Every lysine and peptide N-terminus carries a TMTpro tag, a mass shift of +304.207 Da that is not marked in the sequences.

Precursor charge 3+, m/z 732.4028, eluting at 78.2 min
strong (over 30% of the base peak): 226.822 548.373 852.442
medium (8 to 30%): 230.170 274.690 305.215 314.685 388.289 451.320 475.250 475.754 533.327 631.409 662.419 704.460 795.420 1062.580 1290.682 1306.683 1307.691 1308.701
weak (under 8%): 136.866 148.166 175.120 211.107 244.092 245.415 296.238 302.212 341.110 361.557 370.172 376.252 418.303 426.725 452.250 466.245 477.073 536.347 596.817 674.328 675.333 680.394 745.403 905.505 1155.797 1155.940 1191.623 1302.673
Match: IDFDGPLEVDQNPK (confident)
Modified residues: only the fixed ones
Chemical formula: C86[13C]14H157N19[15N]4O31
Calculated monoisotopic mass: 2194.1767 Da
Precursor mass error: +4.5 ppm
Share of listed intensity explained: 42%
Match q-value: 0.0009
Observed mass: 2194.187 Da
Order not shown by the fragments: P6-L7, D10-Q11
What each peak is: y2++ (274.690); tag ion (305.215); b1+ (418.303); y1+ (451.320); b2+ (533.327); y2+ (548.373); y3+ (662.419); b3+ (680.394); b4+ (795.420); b5+ (852.442); y5+ (905.505); b7+ (1062.580); b8+ (1191.623); b9+ (1290.682)

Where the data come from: Digestion protease: trypsin. Instrument of acquisition: Orbitrap Fusion Lumos.